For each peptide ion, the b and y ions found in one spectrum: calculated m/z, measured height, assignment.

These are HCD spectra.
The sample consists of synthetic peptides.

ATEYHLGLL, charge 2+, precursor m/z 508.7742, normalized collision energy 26
945.504 22 y(8) | 885.446 49 b(8) | 844.456 100 y(7) | 772.362 31 b(7) | 715.414 41 y(6) | 602.257 6 b(5)
552.350 12 y(5) | 473.256 21 y(8) 2+ | 443.227 6 b(8) 2+ | 422.732 3 y(7) 2+ | 415.292 5 y(4) | 386.685 3 b(7) 2+
302.135 3 b(3) | 245.186 9 y(2) | 173.092 42 b(2) | 132.102 43 y(1)

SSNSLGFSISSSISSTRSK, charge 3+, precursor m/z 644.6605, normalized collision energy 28
1239.654 2 y(12) | 1152.622 2 y(11) | 1039.538 11 y(10) | 952.506 5 y(9) | 922.971 2 y(18) 2+ | 879.455 23 y(17) 2+
865.474 4 y(8) | 822.434 26 y(16) 2+ | 778.918 31 y(15) 2+ | 778.442 3 y(7) | 722.376 100 y(14) 2+ | 693.865 14 y(13) 2+
665.358 11 y(6) | 620.331 12 y(12) 2+ | 578.326 4 y(5) | 576.815 3 y(11) 2+ | 520.273 5 y(10) 2+ | 489.230 2 b(5)
376.146 7 b(4) | 289.114 4 b(3) | 175.071 7 b(2) | 147.113 1 y(1)

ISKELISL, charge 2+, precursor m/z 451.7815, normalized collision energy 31
789.472 38 y(7) | 771.461 11 b(7) | 702.440 12 y(6) | 684.429 16 b(6) | 571.345 66 b(5) | 458.261 35 b(4)
329.218 11 b(3) | 219.134 100 y(2) | 201.123 24 b(2) | 132.102 57 y(1)

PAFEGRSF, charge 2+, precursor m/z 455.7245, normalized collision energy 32
813.389 100 y(7) | 742.352 96 y(6) | 595.283 36 y(5) | 466.241 31 y(4) | 316.166 4 b(3) | 253.118 3 y(2)
169.097 38 b(2) | 166.086 7 y(1)

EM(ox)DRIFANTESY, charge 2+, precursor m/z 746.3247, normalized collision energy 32
1310.568 6 b(11) | 1223.536 32 b(10) | 1215.564 4 y(10) | 1094.494 19 b(9) | 993.446 49 b(8) | 879.403 55 b(7)
808.366 38 b(6) | 661.297 18 b(5) | 548.213 15 b(4) | 547.750 15 b(9) 2+ | 497.227 7 b(8) 2+ | 440.205 5 b(7) 2+
398.156 5 y(3) | 269.113 100 y(2) | 182.081 94 y(1)

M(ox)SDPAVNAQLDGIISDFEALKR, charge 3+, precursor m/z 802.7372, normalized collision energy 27
1604.864 3 y(14) | 1476.806 5 y(13) | 1363.722 12 y(12) | 1328.615 2 b(13) | 1248.695 13 y(11) | 1215.531 3 b(12)
1191.673 4 y(10) | 1130.084 6 y(21) 2+ | 1086.568 14 y(20) 2+ | 1078.589 28 y(9) | 1029.055 100 y(19) 2+ | 980.529 9 y(18) 2+
965.505 22 y(8) | 945.010 16 y(17) 2+ | 930.399 2 b(9) | 895.476 37 y(16) 2+ | 878.473 7 y(7) | 838.454 9 y(15) 2+
802.936 29 y(14) 2+ | 763.446 6 y(6) | 738.906 4 y(13) 2+ | 731.303 3 b(7) | 682.364 4 y(12) 2+ | 624.851 4 y(11) 2+
617.260 13 b(6) | 616.378 3 y(5) | 596.340 2 y(10) 2+ | 539.798 9 y(9) 2+ | 518.192 9 b(5) | 487.335 3 y(4)
483.256 3 y(8) 2+ | 447.154 2 b(4) | 350.102 34 b(3) | 303.214 2 y(2) | 235.075 33 b(2) | 175.119 6 y(1)

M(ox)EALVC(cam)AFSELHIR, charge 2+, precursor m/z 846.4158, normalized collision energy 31
1517.713 2 b(13) | 1415.746 12 y(12) | 1344.709 23 y(11) | 1231.625 56 y(10) | 1132.557 100 y(9) | 972.526 32 y(8)
901.489 23 y(7) | 791.343 2 b(7) | 754.421 22 y(6) | 708.377 2 y(12) 2+ | 672.858 2 y(11) 2+ | 667.389 6 y(5)
616.316 1 y(10) 2+ | 566.782 5 y(9) 2+ | 560.275 6 b(5) | 538.346 10 y(4) | 461.206 28 b(4) | 451.248 6 y(7) 2+
425.262 9 y(3) | 348.122 77 b(3) | 288.203 8 y(2) | 277.085 44 b(2) | 175.119 13 y(1)

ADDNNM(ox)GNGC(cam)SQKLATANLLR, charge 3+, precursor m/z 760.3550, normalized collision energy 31
1214.722 9 y(11) | 1046.997 4 y(19) 2+ | 999.631 15 y(9) | 989.483 4 y(18) 2+ | 932.462 18 y(17) 2+ | 875.440 30 y(16) 2+
871.536 75 y(8) | 801.923 99 y(15) 2+ | 773.412 23 y(14) 2+ | 758.452 100 y(7) | 716.390 37 y(13) 2+ | 687.880 12 y(12) 2+
687.415 78 y(6) | 607.864 14 y(11) 2+ | 586.367 30 y(5) | 530.184 11 b(5) | 515.330 16 y(4) | 500.319 13 y(9) 2+
416.141 8 b(4) | 401.287 4 y(3) | 302.098 12 b(3) | 288.203 7 y(2) | 187.071 18 b(2) | 175.119 20 y(1)

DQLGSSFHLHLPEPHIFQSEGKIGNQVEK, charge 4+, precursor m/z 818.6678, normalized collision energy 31
1463.749 18 y(13) | 1316.680 3 y(12) | 1299.659 3 b(23) 2+ | 1235.617 3 b(11) | 1200.637 3 y(21) 2+ | 1188.622 13 y(11)
1144.095 13 y(20) 2+ | 1122.533 7 b(10) | 1101.590 7 y(10) | 1075.566 11 y(19) 2+ | 1019.024 32 y(18) 2+ | 1010.193 29 y(27) 3+
985.474 3 b(9) | 972.498 41 y(26) 3+ | 953.491 11 y(25) 3+ | 924.480 9 y(24) 3+ | 905.976 47 y(16) 2+ | 857.450 8 y(15) 2+
848.416 4 b(15) 2+ | 846.447 7 y(22) 3+ | 788.920 8 y(14) 2+ | 787.431 15 y(7) | 732.378 4 y(13) 2+ | 679.685 3 y(18) 3+
674.347 22 y(6) | 618.312 3 b(11) 2+ | 604.320 3 y(16) 3+ | 375.224 4 y(3) | 357.177 9 b(3) | 276.155 7 y(2)
244.093 100 b(2) | 147.113 8 y(1)